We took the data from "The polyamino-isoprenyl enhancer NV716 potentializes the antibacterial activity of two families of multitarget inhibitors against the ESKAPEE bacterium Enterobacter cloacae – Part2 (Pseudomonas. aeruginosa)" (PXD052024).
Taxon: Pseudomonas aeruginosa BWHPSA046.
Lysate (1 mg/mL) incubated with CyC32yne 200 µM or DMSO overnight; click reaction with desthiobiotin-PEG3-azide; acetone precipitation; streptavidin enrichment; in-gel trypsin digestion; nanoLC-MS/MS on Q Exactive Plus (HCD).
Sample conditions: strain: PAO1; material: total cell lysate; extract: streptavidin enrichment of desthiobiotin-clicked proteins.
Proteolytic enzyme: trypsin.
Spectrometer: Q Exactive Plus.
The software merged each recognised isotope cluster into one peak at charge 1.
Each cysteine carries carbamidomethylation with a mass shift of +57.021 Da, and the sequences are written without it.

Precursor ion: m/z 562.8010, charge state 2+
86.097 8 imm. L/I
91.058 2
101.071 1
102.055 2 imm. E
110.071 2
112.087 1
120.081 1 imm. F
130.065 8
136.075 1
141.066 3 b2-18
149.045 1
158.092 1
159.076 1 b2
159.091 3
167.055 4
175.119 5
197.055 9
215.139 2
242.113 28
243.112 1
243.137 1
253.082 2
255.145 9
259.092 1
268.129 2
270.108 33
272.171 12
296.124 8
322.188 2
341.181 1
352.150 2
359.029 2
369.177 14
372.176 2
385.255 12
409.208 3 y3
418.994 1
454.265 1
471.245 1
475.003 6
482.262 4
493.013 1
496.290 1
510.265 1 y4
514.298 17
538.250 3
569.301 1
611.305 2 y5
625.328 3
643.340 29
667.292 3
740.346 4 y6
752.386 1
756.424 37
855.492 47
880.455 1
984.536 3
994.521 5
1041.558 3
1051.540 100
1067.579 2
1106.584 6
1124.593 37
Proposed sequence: TGIIETTFKD
Confidence: 55%
Other possibilities: another sequence or form, probability 45%